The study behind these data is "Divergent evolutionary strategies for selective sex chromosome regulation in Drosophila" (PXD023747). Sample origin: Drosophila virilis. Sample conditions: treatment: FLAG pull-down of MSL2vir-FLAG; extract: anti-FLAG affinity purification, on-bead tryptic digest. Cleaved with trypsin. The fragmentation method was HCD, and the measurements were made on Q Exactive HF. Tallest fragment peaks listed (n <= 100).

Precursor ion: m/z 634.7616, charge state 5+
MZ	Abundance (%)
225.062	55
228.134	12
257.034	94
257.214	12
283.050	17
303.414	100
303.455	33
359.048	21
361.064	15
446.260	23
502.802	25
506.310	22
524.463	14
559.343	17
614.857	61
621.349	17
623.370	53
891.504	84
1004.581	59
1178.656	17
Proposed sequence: LISHAGSLTNLAKYPASTVQILGAEKALFR (0.60)
Fragment annotation:
NL internal 228.13
y8++ 446.26
y9++ 502.80
y4 506.31
y10++ 559.34
y11-NH3++ 614.86
y11++ 623.37
y8 891.50
y9 1004.58
b12 1178.66